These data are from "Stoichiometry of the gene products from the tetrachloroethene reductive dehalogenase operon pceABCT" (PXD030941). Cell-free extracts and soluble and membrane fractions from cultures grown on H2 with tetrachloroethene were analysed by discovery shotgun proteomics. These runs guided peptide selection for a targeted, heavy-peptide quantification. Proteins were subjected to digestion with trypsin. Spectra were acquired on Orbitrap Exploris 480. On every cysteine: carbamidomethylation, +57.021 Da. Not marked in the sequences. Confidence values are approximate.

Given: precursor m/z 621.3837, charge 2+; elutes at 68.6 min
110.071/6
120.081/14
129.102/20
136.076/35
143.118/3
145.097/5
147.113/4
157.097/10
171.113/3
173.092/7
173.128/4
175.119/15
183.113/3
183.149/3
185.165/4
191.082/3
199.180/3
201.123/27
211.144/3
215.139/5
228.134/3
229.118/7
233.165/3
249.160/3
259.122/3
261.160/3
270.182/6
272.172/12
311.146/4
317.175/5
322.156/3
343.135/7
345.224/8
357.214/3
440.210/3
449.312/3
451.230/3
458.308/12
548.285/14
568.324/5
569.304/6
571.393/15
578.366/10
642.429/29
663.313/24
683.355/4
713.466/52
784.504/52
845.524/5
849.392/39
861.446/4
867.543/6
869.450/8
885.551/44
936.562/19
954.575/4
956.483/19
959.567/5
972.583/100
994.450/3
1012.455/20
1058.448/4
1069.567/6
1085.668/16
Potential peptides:
- GVISTAAALIAVR (99%)
Modifications: none
Calculated monoisotopic mass: 1240.7503 Da
Matched intensity: 57%
Cleavages seen: 10 of 12
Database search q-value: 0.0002
Specificity: one end was not made by the enzyme
Order taken from the database: G1-V2, A11-V12
Peak labels: 972.583 -> y10; 713.466 -> y7; 784.504 -> y8; 885.551 -> y9; 642.429 -> y6; 201.123 -> int. IS; 129.102 -> a2; 1085.668 -> y11; 571.393 -> y5; 175.119 -> y1; 458.308 -> y4; 157.097 -> b2; 345.224 -> y3; 173.092 -> int. TA; 270.182 -> b3; 867.543 -> y9-H2O; 145.097 -> int. TA-CO; 954.575 -> y10-H2O; 173.128 -> int. IS-CO; 183.113 -> int. IS-H2O; 143.118 -> int. AV-CO; 171.113 -> int. AV; 357.214 -> b4